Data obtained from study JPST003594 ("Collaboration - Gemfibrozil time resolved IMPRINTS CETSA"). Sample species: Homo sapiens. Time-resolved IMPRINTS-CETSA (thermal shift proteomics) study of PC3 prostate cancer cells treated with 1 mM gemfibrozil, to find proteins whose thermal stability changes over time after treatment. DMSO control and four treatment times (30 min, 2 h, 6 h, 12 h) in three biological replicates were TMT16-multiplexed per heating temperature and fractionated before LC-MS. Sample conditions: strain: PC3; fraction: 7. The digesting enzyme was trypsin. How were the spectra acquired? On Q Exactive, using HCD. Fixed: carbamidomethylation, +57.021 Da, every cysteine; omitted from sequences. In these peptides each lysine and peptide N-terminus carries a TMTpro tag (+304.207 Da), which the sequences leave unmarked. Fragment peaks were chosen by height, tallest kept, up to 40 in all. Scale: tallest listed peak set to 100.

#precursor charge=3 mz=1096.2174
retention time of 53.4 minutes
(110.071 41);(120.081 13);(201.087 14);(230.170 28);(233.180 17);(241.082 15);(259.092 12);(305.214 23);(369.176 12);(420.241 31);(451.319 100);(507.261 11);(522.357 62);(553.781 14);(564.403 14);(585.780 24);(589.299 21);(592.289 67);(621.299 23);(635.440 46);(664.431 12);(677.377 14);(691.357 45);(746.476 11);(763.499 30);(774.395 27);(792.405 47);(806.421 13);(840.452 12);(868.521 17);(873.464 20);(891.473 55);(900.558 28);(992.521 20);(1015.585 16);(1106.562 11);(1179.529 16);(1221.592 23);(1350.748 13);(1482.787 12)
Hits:
* DGDVTVTNDGATILSM[Oxidation]M[Oxidation]DVDHQIAK [near certain]
Mods: oxidation on M16 and oxidation on M17; Monoisotopic mass: 3285.6354 Da; Mass error: -1.5 ppm; Share of listed intensity explained: 68%; Bonds covered: 14 of 24; Species: Homo sapiens; Observed mass: 3285.630 Da; Order taken from the database: G2-D3, G10-V19
Fragment assignments:
110.071 → immonium H
305.214 → intact tag
420.241 → b1
451.319 → y1
522.357 → y2
592.289 → b3
635.440 → y3
691.357 → b4
746.476 → y4-NH3
763.499 → y4
774.395 → b5-H2O
792.405 → b5
873.464 → b6-H2O
891.473 → b6
900.558 → y5
992.521 → b7
1015.585 → y6
1106.562 → b8
1221.592 → b9